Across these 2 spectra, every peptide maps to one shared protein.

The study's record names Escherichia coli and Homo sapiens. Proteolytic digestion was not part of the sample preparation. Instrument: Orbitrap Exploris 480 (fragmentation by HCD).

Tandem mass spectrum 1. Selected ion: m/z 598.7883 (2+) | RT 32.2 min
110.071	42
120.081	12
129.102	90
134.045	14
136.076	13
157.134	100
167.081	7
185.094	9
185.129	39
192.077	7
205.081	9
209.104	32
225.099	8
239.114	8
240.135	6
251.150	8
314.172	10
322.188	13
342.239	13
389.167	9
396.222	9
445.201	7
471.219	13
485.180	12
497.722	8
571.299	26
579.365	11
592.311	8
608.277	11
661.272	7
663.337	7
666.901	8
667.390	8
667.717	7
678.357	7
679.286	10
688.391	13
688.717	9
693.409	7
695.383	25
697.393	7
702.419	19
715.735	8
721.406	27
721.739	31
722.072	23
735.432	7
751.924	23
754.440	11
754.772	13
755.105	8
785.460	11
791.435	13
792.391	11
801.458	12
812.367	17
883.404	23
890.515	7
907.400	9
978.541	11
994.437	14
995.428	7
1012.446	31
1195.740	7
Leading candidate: AIEAGFHHIDS 0.99
Annotation:
ion	m/z
y4	471.219
y5	608.277
y7	812.367
y8	883.404
y9	1012.446
b2	185.129
b3	314.172
y9-H2O	994.437
y9-H2O^2	497.722
a2	157.134
H immonium	110.071
F immonium	120.081

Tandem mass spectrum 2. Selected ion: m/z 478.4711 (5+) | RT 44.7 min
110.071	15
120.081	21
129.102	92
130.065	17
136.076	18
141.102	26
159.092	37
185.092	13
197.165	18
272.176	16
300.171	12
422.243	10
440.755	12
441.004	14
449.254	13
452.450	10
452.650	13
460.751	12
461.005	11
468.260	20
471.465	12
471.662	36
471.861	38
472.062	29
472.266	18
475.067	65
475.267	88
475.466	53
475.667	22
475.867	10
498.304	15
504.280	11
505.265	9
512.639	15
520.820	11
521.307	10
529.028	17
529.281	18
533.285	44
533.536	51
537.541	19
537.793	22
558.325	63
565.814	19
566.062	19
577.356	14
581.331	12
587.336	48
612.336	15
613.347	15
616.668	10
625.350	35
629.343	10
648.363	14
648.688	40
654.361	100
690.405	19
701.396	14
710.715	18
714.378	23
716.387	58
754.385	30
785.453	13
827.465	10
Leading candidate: KLWSNSHRPELVRPALERSL 0.99
Annotation:
ion	m/z
y4	504.280
y7	785.453
y10^2	577.356
y12^2	690.405
y13^3	512.639
y14^3	558.325
y15^3	587.336
y16^3	625.350
y17^3	654.361
y18^3	716.387
b5	629.343
b8^2	505.265
precursor-NH3^5	475.067
int(ELVR)	498.304
H immonium	110.071
W immonium	159.092
precursor-NH3^5 isotope	475.267
precursor-NH3^5 2nd isotope	475.466
precursor-NH3^5 3rd isotope	475.667

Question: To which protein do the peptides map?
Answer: Aldo-keto reductase family 1 member C2 (AKR1C2, P52895, Homo sapiens).

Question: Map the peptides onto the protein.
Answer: AIEAGFHHIDS (41-51), KLWSNSHRPELVRPALERSL (84-103).

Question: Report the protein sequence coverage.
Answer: The peptides cover 31 of the 323 residues, i.e. 10%.